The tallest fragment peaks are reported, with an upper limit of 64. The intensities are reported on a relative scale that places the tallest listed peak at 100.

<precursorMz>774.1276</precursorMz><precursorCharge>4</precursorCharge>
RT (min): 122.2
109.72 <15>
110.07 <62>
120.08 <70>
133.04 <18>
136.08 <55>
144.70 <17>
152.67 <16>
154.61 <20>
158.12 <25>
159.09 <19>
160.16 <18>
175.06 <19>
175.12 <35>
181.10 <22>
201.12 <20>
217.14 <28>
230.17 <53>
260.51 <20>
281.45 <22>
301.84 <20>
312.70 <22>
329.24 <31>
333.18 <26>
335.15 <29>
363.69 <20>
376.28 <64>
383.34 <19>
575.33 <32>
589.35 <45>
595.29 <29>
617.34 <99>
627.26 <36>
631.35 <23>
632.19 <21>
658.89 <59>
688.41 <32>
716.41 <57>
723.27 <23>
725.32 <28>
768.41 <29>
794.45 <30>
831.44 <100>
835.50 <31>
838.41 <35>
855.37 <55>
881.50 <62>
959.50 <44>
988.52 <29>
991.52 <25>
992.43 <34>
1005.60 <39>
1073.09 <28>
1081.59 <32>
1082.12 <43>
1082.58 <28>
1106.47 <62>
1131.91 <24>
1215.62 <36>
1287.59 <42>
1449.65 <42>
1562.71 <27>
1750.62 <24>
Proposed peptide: RPVTYVDQSGDSIIIETLNHEVYEC[+57.0215]R - 0.99
Elemental formula: C133H209N37O46S
Monoisotopic mass: 3092.4873 Da
Mass error: -1.9 ppm
Bond coverage: 13 of 25
Protein: Amine oxidase (MAOA, A0ABI7VU70)
Protein positions: 841-866
Protein's organism: Felis catus
Stretches of unproven order: R1-Y5, S9-I13, E16-L18, E21-V22, Y23-E24
Fragment ions:
109.72 <15> ?
110.07 <62> imm H
120.08 <70> ?
133.04 <18> imm C(cam)
136.08 <55> imm Y
144.70 <17> ?
152.67 <16> ?
154.61 <20> ?
158.12 <25> ?
159.09 <19> ?
160.16 <18> ?
175.06 <19> ?
175.12 <35> y1
181.10 <22> ?
201.12 <20> ?
217.14 <28> ?
230.17 <53> ?
260.51 <20> ?
281.45 <22> ?
301.84 <20> ?
312.70 <22> ?
329.24 <31> ?
333.18 <26> ?
335.15 <29> y2
363.69 <20> ?
376.28 <64> ?
383.34 <19> ?
575.33 <32> ?
589.35 <45> a5
595.29 <29> ?
617.34 <99> b5
627.26 <36> y4
631.35 <23> ?
632.19 <21> ?
658.89 <59> ?
688.41 <32> a6
716.41 <57> b6
723.27 <23> ?
725.32 <28> y11²⁺
768.41 <29> ?
794.45 <30> ?
831.44 <100> b7
835.50 <31> ?
838.41 <35> y13²⁺
855.37 <55> y6
881.50 <62> ?
959.50 <44> b8
988.52 <29> ?
991.52 <25> ?
992.43 <34> y7
1005.60 <39> ?
1073.09 <28> ?
1081.59 <32> ?
1082.12 <43> ?
1082.58 <28> ?
1106.47 <62> y8
1131.91 <24> ?
1215.62 <36> ?
1287.59 <42> b12-H2O
1449.65 <42> y11
1562.71 <27> y12
1750.62 <24> ?

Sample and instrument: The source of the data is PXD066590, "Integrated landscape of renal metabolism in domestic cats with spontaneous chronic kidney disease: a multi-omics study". organism=Felis catus. Sample details: material: kidney medulla. Protein digestion was performed with trypsin. Instrument for these spectra: Orbitrap Fusion Lumos.